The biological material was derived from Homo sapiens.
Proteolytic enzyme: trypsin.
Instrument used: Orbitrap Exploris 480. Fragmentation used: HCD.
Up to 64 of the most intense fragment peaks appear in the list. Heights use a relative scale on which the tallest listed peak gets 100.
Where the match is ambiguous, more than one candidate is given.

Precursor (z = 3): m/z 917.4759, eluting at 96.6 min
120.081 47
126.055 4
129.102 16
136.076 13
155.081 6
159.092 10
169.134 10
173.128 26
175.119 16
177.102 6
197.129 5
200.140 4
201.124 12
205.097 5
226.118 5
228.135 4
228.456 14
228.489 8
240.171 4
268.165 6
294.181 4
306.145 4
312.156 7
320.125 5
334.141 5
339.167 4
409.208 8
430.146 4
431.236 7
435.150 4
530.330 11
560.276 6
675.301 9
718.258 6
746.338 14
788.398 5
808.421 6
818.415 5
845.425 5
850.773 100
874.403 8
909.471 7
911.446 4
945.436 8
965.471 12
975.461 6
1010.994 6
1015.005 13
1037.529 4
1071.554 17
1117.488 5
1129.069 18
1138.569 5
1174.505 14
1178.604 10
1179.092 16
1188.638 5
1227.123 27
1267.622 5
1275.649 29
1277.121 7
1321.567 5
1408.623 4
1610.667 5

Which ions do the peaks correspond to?
- y1, 175.119
- y4, 530.330
- y6, 808.421
- y7, 909.471
- y8, 1037.529
- y9, 1138.569
- y15 2+, 965.471
- y16 2+, 1015.005
- y17 2+, 1071.554
- y18 2+, 1129.069
- y19 2+, 1178.604
- y20 2+, 1227.123
- y21 2+, 1275.649
- y21 3+, 850.773
- b2, 201.124
- y13-H2O 2+, 818.415
- a2, 173.128
- int. VP-CO, 169.134
- int. VP, 197.129
- int. VPP, 294.181
- int. PVD, 312.156
- int. PPVD, 409.208
- imm(F), 120.081
- imm(Y), 136.076

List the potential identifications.
TVPPVDIVFERDMLTQTYDLIER
Assignment confidence: 99%
Alternative assignments: nothing close